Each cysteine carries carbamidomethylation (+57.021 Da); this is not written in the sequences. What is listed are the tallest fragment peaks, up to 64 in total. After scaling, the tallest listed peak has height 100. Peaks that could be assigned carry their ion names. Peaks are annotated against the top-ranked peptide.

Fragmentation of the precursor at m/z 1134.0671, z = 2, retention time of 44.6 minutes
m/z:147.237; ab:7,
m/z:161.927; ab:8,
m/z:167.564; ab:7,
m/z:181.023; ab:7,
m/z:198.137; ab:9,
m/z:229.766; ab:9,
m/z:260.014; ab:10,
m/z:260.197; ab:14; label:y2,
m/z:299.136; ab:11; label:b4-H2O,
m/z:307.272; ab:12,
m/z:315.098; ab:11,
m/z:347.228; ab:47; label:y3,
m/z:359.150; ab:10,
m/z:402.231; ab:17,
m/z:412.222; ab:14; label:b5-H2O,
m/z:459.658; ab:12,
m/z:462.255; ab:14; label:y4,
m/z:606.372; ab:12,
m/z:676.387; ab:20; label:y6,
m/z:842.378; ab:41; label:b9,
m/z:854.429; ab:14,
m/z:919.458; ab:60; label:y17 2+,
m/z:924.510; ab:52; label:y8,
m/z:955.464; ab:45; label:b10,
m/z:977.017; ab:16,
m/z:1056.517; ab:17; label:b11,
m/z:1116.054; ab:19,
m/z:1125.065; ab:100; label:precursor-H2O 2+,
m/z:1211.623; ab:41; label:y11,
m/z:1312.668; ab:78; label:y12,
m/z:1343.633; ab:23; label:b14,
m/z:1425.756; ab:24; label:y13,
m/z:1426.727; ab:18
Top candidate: AGTSIMGSHLTSAETFTLDSLK
Confidence: high
Competing matches: none found
Modified residues: none
Molecular formula: C97H159N25O35S
Bond coverage: 9 of 21
Protein: Protein FAM135B (FAM135B, Q49AJ0)
Residues: 1005-1026
Measured neutral mass: 2266.120 Da
Stretches of unproven order: A1-I5, M6-H9, S12-E14, T15-F16, T17-L18, L21-K22

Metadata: Sample species: Homo sapiens. Digestion protease: trypsin. Ion dissociation was performed by HCD.